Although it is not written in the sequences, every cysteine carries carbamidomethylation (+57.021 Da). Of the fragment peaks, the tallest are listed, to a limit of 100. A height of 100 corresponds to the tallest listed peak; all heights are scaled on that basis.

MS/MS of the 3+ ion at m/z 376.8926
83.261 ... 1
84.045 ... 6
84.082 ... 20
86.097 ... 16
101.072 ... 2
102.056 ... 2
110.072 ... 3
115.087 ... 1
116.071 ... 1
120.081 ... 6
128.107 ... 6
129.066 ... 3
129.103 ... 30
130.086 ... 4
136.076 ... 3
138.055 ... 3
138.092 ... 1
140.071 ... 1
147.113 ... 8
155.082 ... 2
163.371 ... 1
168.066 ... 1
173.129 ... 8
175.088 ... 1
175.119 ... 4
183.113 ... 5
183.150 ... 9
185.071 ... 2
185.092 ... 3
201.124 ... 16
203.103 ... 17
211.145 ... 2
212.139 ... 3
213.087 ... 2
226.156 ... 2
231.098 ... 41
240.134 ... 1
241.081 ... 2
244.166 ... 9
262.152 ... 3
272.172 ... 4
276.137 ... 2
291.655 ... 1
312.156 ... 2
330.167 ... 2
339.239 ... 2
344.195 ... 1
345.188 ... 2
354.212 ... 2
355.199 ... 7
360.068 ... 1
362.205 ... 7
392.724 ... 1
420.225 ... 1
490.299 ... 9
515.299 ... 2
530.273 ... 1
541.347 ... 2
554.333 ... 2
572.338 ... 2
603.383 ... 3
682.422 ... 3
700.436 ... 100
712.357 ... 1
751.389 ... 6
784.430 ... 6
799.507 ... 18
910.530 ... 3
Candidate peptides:
1) VTEVPLKGSAK: 99%
Chemical formula: C50H89N13O16
Calculated mass: 1127.6550 Da
Error: +0.8 ppm
Share of listed intensity explained: 76%
Bond coverage: 8 of 10
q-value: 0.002
Observed mass: 1127.656 Da
Termini: one end was not made by the enzyme
Marked peaks:
y7: 700.436
int. TE: 231.098
y1-H2O: 129.103
imm(K-NH3): 84.082
y8: 799.507
int. TE-CO: 203.103
b2: 201.124
imm(L/I): 86.097
int. PL-CO: 183.150
y5: 490.299
a2: 173.129
y1: 147.113
y4: 362.205
imm(E-H2O): 84.045
b2-H2O: 183.113
y1-NH3: 130.086
y9-H2O: 910.530
y6: 603.383
y7-H2O: 682.422
int. PL: 211.145
b3: 330.167
y10++: 515.299
int. TE-H2O: 213.087
int. PLKGSA: 554.333
int. PLK: 339.239
imm(E): 102.056
b3-H2O: 312.156
y4-H2O: 344.195

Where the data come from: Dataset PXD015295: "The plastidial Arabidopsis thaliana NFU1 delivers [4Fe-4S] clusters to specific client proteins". The specimen is from Arabidopsis thaliana. Sample details: material: seedlings; time: 14 days; extract: anti-GFP co-immunoprecipitate. Proteins were proteolysed with trypsin. Instrument used: Q Exactive. These are deconvoluted peaks, so an ion of higher charge, the precursor included, can appear at its 1+ m/z.